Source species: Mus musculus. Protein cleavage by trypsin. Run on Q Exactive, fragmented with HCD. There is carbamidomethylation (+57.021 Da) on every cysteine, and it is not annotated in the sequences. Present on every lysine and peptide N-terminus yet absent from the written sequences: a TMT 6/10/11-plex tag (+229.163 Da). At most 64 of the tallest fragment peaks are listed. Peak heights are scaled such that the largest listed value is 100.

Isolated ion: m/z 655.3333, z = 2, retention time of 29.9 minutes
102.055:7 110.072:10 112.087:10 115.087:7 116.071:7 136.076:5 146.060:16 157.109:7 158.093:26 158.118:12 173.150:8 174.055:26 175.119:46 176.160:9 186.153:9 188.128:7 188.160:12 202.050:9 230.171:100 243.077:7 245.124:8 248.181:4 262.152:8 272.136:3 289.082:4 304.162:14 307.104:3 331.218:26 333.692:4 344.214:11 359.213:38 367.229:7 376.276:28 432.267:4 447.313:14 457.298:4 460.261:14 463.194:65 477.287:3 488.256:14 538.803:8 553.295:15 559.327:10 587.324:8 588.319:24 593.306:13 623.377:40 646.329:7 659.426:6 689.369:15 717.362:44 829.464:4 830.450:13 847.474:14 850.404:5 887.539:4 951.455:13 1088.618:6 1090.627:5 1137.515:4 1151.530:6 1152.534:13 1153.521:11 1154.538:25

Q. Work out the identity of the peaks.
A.
175.12  y1
262.15  y2
593.31  y4
850.40  y6
951.46  y7
359.21  b1
460.26  b2
588.32  b3
717.36  b4
830.45  b5
157.11  y1-18
158.09  y1-17
245.12  y2-17
463.19  y3-17
331.22  a1
432.27  a2
689.37  a4
646.33  p-18(2+)
102.06  Imm-E
112.09  Imm-R-17
230.17  whole tag

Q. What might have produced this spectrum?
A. ETQELW[Dioxidation]SR (prob. 90%)

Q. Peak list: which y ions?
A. y1, y2, y4, y6 and y7.